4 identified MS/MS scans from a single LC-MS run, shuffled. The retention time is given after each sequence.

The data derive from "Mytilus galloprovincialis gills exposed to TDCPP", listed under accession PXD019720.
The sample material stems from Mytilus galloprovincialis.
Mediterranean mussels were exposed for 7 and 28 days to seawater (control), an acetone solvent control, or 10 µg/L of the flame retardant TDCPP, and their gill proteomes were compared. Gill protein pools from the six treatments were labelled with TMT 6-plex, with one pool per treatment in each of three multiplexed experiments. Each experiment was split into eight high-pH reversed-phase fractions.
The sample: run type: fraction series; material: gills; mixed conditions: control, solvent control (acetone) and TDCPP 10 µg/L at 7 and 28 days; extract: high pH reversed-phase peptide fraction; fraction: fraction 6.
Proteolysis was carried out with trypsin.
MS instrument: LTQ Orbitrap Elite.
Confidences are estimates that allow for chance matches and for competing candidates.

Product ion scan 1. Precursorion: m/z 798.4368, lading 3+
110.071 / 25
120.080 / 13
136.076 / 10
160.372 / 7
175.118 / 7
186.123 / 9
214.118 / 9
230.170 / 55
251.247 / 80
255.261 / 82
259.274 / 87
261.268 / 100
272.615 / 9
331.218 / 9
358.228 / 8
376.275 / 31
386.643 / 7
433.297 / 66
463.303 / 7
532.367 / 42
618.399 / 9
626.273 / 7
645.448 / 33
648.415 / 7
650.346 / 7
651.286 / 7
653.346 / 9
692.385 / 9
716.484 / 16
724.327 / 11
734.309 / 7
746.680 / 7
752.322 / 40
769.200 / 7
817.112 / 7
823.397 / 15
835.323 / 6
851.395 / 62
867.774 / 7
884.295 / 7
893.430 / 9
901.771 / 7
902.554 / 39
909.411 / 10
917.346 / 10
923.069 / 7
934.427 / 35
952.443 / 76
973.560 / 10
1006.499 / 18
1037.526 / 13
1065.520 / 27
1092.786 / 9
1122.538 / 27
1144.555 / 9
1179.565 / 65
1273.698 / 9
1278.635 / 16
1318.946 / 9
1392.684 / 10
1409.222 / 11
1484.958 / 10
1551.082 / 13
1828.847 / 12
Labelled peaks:
mz,ion
376.275,y1
433.297,y2
532.367,y3
645.448,y4
716.484,y5
902.554,y7
331.218,b1
651.286,b3
752.322,b4
851.395,b5
952.443,b6
1065.520,b7
1122.538,b8
1179.565,b9
1278.635,b10
1392.684,b11
734.309,b4-H2O
934.427,b6-H2O
724.327,a4
823.397,a5
1037.526,a7
186.123,internal VN-CO
214.118,internal VN
230.170,tag ion
Top candidate: (tmt)-TC(cam)C(cam)TVTIGGVNVGEALVGK(tmt) 99%
Eluted at 166.5 min

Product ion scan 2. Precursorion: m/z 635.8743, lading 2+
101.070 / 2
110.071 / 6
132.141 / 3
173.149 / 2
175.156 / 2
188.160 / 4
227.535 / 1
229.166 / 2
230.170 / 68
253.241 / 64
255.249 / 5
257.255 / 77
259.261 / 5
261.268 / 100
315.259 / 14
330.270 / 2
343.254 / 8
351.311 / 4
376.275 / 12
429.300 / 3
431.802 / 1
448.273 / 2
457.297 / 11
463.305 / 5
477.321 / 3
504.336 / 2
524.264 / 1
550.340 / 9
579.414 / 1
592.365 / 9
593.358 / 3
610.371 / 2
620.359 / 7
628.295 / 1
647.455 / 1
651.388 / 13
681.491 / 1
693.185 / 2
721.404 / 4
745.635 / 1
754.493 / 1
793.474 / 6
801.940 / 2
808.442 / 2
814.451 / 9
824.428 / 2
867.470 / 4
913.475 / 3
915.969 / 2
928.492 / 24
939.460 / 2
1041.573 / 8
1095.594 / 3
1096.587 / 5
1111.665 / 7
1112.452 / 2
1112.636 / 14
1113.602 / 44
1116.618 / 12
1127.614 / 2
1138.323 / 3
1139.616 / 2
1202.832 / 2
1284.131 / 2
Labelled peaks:
mz,ion
376.275,y1
463.305,y2
550.340,y3
651.388,y4
814.451,y5
928.492,y6
343.254,b1
457.297,b2
620.359,b3
721.404,b4
808.442,b5
315.259,a1
429.300,a2
592.365,a3
230.170,tag ion
Top candidate: (tmt)-INYTSSK(tmt) 99%
Eluted at 75.4 min

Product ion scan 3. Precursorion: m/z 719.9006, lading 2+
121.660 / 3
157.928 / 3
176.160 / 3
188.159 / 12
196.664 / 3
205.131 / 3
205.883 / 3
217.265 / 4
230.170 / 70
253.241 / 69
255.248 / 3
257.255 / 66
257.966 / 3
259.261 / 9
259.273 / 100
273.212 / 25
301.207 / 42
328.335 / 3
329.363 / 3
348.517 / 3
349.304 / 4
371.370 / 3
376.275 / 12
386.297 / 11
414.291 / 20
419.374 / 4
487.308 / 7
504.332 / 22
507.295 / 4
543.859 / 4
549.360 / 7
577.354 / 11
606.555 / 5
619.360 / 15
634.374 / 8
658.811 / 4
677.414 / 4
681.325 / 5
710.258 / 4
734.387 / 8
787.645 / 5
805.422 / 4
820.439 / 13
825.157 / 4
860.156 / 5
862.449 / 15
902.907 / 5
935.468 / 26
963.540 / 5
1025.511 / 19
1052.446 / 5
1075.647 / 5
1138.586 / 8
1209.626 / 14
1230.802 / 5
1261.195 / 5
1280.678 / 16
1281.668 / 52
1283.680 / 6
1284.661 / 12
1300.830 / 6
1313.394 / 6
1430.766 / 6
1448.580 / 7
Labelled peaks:
mz,ion
376.275,y1
504.332,y2
619.360,y3
734.387,y4
805.422,y5
862.449,y6
1025.511,y7
1138.586,y8
301.207,b1
414.291,b2
577.354,b3
634.374,b4
820.439,b6
935.468,b7
487.308,y2-NH3
273.212,a1
386.297,a2
549.360,a3
230.170,tag ion
Top candidate: (tmt)-AIYGADDQK(tmt) 99%
Eluted at 80.5 min

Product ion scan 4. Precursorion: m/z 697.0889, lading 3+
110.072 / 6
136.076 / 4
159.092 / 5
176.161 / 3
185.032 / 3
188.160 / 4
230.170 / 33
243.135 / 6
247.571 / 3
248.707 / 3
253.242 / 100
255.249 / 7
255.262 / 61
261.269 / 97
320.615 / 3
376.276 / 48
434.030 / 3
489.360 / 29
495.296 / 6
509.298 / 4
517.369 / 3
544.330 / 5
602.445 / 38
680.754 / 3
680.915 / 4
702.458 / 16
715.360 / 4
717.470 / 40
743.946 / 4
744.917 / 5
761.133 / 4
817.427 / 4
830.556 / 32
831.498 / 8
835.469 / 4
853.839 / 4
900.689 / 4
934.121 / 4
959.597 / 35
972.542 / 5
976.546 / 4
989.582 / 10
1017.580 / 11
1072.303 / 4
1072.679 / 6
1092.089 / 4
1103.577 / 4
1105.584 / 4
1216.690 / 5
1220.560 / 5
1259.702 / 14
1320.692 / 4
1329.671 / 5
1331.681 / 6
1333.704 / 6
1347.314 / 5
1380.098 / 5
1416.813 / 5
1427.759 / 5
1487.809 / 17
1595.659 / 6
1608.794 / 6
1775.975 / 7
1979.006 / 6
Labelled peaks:
mz,ion
376.276,y1
489.360,y2
602.445,y3
717.470,y4
830.556,y5
959.597,y6
1072.679,y7
702.458,b2
831.498,b3
1017.580,b4
509.298,b4(2+)
1259.702,b6
1487.809,b8
989.582,a4
159.092,imm W
230.170,tag ion
Top candidate: (tmt)-K(tmt)DEWLELDLIK(tmt) 99%
Eluted at 171.3 min